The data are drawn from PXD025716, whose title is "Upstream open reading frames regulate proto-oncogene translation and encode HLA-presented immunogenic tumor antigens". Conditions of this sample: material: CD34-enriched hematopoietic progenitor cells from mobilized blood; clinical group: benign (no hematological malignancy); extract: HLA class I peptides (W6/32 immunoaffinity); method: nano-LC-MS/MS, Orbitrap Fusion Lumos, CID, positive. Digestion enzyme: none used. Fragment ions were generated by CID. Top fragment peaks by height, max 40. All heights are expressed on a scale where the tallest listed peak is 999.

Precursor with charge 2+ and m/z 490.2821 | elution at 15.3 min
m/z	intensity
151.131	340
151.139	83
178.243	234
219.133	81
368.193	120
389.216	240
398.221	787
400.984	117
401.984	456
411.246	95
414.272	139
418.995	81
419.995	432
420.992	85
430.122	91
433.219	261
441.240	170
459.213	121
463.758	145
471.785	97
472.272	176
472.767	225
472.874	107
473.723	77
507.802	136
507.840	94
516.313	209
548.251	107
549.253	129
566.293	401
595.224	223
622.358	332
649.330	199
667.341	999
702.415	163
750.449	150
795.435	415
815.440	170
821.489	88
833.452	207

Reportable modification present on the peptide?
Nope.

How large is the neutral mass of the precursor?
Mass (neutral) 978.550 Da, computed as (m/z − 1.00728) × 2.

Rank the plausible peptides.
- ALKTGSFQK: 99%

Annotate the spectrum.
566.293: y5 | 667.341: y6 | 795.435: y7 | 398.221: y7²⁺ | 414.272: b4 | 833.452: b8 | 649.330: y6-H2O | 389.216: y7-H2O²⁺ | 815.440: b8-H2O

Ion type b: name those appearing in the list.
b4 and b8.

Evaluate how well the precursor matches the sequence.
Calculation gives m/z 490.2822, hence an error of -0.2 ppm.